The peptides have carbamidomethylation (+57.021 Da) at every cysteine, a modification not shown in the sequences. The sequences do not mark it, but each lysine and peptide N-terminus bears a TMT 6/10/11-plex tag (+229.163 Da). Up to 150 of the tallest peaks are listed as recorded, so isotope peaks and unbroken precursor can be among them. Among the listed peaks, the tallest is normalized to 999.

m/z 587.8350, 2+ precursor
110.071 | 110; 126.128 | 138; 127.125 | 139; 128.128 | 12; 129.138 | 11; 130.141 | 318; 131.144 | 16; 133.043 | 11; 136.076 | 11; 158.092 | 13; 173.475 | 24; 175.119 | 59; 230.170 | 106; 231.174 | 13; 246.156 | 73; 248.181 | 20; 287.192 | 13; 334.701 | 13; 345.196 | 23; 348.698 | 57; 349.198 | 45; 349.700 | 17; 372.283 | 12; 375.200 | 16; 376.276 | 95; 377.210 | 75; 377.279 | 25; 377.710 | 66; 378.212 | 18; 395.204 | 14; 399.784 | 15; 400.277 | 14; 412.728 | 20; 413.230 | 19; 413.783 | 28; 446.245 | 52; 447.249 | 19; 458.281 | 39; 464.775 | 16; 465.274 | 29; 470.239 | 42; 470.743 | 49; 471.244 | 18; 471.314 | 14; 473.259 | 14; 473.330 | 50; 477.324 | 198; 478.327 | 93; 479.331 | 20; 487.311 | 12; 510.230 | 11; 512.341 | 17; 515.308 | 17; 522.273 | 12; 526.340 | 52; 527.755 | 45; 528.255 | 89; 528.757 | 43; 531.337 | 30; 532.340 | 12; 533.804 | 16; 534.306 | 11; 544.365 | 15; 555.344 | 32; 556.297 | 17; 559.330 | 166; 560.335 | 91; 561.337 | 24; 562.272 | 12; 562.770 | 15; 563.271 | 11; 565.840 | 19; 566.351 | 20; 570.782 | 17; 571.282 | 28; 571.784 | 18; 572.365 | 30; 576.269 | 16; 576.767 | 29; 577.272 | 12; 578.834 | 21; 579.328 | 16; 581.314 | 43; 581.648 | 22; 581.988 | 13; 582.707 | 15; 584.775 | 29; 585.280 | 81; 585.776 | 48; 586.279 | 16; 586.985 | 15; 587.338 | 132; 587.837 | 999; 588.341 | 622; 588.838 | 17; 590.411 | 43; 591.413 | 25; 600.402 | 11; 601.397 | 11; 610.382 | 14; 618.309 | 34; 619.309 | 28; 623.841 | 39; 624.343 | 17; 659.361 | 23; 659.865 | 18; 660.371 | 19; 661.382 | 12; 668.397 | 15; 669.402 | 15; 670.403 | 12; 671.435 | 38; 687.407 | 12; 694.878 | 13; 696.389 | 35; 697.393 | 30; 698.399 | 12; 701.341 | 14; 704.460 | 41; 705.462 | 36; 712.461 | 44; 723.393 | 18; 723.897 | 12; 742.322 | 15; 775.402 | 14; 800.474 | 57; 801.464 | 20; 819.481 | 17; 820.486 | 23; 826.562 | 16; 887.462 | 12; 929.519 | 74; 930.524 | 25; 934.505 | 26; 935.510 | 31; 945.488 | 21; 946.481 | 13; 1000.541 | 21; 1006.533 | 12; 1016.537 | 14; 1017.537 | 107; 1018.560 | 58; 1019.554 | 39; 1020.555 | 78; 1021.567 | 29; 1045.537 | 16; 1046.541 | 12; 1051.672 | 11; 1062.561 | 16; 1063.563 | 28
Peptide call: GIATVEEAR (0.90)
Modified residues: only the fixed ones
Calculated monoisotopic mass: 1173.6556 Da
Mass error: -0.2 ppm
Intensity explained: 43%
Cleavages seen: 8 of 8
Protein: Uncharacterized protein (CHLRE_13g573250v5, A8HSU1)
Organism: Chlamydomonas reinhardtii
Order not fixed by the main ion series: none
Peak labels:
- tag reporter, 126.128
- tag reporter, 127.125
- tag reporter, 128.128
- tag reporter, 129.138
- tag reporter, 130.141
- tag reporter, 131.144
- y1-NH3, 158.092
- y1, 175.119
- whole tag, 230.170
- whole tag M+1, 231.174
- y2, 246.156
- b1, 287.192
- a2, 372.283
- y3, 375.200
- b2, 400.277
- b3, 471.314
- a4, 544.365
- b4, 572.365
- prec-H2O^2, 578.834
- prec-NH3^2, 579.328
- prec^2, 587.837
- prec^2 M+1, 588.341
- prec^2 M+2, 588.838
- b5, 671.435
- y7, 775.402
- b6, 800.474
- b7, 929.519
- b7 M+1, 930.524
- b8, 1000.541
Further peaks fit a co-eluting peptide: DTLHGADDNITK (3+, m/z 586.65): y1 376.276, b2 446.245, y2 477.324, b3 559.330, y3 590.411, b4 696.389, y5 819.481, y6 934.505, y8 1062.561

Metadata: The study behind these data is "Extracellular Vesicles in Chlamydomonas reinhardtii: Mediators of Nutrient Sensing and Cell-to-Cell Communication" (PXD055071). Biological source: Chlamydomonas reinhardtii. Recorded for this sample: material: extracellular vesicles from culture medium. Proteolysis: trypsin. Instrument: Orbitrap Fusion; fragmentation: HCD.